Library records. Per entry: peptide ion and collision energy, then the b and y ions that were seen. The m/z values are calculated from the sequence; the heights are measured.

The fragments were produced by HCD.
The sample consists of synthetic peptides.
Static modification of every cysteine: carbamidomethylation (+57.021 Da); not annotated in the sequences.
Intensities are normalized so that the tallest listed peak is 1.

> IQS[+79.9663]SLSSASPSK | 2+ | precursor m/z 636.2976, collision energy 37
147.113	0.27 "y1";
234.145	0.24 "y2";
242.150	0.21 "b2";
331.198	1.00 "y3";
418.230	0.36 "y4";
489.267	0.13 "y5";
576.299	0.38 "y6";
663.331	0.68 "y7";
776.415	0.14 "y8";
863.447	0.19 "y9";
1030.445	0.08 "y10"

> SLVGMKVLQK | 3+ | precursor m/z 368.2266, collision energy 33
147.113	1.00 "y1";
201.123	0.34 "b2";
275.171	0.17 "y2";
373.733	0.07 "y6++";
388.255	0.32 "y3";
402.244	0.30 "y7++";
451.778	0.17 "y8++";
487.324	0.32 "y4";
508.320	0.35 "y9++";
615.419	0.33 "y5";
746.459	0.13 "y6";
803.481	0.32 "y7"

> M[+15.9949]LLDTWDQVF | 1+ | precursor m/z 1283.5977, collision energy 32
166.086	0.10 "y1";
261.127	0.99 "b2";
265.155	0.06 "y2";
374.211	1.00 "b3";
489.238	0.49 "b4";
590.285	0.29 "b5";
776.365	0.07 "b6";
891.392	0.16 "b7";
1019.450	0.08 "b8";
1118.519	0.07 "b9"

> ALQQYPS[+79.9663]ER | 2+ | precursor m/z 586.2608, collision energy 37
175.119	1.00 "y1";
185.128	0.80 "b2";
284.610	0.19 "y4++";
304.162	0.48 "y2";
313.187	0.47 "b3";
441.246	0.17 "b4";
471.160	0.14 "y3";
568.213	0.16 "y4";
731.276	0.08 "y5"

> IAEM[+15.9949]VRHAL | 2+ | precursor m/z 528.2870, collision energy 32
132.102	0.25 "y1";
185.128	0.51 "b2";
203.139	0.17 "y2";
314.171	0.15 "b3";
340.198	0.12 "y3";
371.705	0.14 "y6++";
427.221	0.45 "b7++";
436.226	0.25 "y7++";
462.740	0.30 "b8++";
471.745	1.00 "y8++";
496.299	1.00 "y4";
595.367	0.28 "y5";
716.376	0.18 "b6";
742.403	0.26 "y6";
853.435	0.20 "b7";
871.445	0.67 "y7";
942.483	0.71 "y8"

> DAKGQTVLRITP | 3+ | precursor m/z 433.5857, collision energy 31
116.071	0.88 "y1";
187.071	0.08 "b2";
217.118	0.07 "y2";
301.151	0.03 "b6++";
315.166	0.03 "b3";
372.188	0.05 "b4";
485.277	0.26 "b9++";
486.303	0.13 "y4";
500.246	0.15 "b5";
541.819	0.06 "b10++";
556.843	0.02 "y10++";
592.343	0.03 "b11++";
599.388	1.00 "y5";
601.294	0.26 "b6";
698.456	0.14 "y6";
700.362	0.02 "b7";
799.504	0.04 "y7"